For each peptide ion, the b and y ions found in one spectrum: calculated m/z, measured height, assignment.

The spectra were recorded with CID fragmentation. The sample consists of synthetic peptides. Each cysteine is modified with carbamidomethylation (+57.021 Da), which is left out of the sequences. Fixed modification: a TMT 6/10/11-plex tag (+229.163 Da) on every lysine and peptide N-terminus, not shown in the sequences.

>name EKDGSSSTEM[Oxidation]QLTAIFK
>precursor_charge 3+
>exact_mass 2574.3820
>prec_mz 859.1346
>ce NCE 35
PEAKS
359.213;42 b1
376.276;298 y1
416.252;383 b3++
488.279;21 b5++
523.344;850 y2
525.331;21 y7++
531.795;42 b6++
575.311;21 b7++
625.835;85 b8++
636.428;553 y3
690.356;361 b9++
707.465;617 y4
713.894;21 y10++
763.874;234 b10++
800.926;21 y12++
808.513;829 y5
827.903;999 b11++
831.498;191 b3
844.442;85 y13++
884.445;786 b12++
888.519;21 b4
921.597;276 y6
930.467;42 y15++
934.969;489 b13++
970.488;361 b14++
975.551;21 b5
1027.030;765 b15++
1049.656;106 y7
1062.583;21 b6
1100.564;149 b16++
1109.095;21 y16++
1149.615;21 b7
1196.691;64 y8
1250.663;21 b8
1379.705;64 b9
1744.899;64 y14

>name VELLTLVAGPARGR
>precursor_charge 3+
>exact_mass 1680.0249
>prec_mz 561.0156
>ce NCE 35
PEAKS
175.119;50 y1
230.143;190 y4++
232.140;90 y2
278.669;170 y5++
307.180;170 y6++
329.239;100 b1
388.242;20 y3
392.233;220 y8++
448.775;150 y9++
458.281;330 b2
459.279;90 y4
555.841;50 y11++
556.331;60 y5
571.365;380 b3
612.383;260 y12++
613.353;799 y6
676.904;320 y13++
684.449;999 b4
725.453;170 b12++
753.964;400 b13++
783.458;160 y8
785.497;749 b5
896.542;30 y9
898.581;529 b6
997.649;140 b7
1068.687;50 b8
1125.708;30 b9

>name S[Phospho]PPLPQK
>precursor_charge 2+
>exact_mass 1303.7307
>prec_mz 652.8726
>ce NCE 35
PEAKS
376.276;30 y1
397.169;539 b1
454.792;80 y6++
601.387;170 y3
704.358;80 b4
714.471;20 y4
811.524;20 y5
908.577;999 y6
929.469;10 b6

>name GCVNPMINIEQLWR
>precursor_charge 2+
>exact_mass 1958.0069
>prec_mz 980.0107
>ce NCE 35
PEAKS
287.192;30 b1
361.198;30 y2
447.222;240 b2
474.282;70 y3
536.301;10 y8++
546.291;160 b3
601.821;10 y9++
602.341;310 y4
650.348;20 y10++
660.334;899 b4
707.369;30 y11++
731.383;140 y5
756.903;40 y12++
757.386;160 b5
836.919;210 y13++
844.468;200 y6
888.427;430 b6
958.510;739 y7
1001.511;330 b7
1071.595;190 y8
1115.554;250 b8
1202.635;70 y9
1228.638;130 b9
1299.688;999 y10
1357.681;270 b10
1413.731;420 y11
1485.739;130 b11
1512.799;110 y12
1598.823;110 b12
1672.830;50 y13
1784.902;80 b13